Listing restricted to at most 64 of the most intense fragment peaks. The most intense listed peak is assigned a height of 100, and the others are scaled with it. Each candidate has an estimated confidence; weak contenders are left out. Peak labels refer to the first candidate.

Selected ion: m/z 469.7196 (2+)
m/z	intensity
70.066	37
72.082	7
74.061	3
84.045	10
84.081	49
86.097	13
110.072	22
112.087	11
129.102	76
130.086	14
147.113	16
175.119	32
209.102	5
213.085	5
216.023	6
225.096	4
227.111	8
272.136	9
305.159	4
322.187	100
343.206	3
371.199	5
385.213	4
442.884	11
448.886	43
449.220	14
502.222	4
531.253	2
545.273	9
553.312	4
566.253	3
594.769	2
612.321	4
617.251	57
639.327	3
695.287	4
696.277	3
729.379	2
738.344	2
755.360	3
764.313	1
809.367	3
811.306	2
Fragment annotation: 84.05 imm. E-18, 112.09 imm. R-17, 175.12 y1, 227.11 b2-17, 305.16 y2-17, 322.19 y2, 502.22 b4, 566.25 y4, 617.25 b5, 695.29 y5, 764.31 b6
Peptide: SREEDFR (high)
Modified residues: none
Theoretical neutral mass: 937.4254 Da
Explained intensity: 38%
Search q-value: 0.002
Order taken from the database: S1-R2

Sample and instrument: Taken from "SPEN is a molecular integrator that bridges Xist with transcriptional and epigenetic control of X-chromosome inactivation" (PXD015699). The material is from Mus musculus. Recorded for this sample: material: nuclear extract; extract: GFP-trap immunoprecipitate. The digest was prepared with trypsin. Instrument and fragmentation method: Q Exactive HF-X, HCD.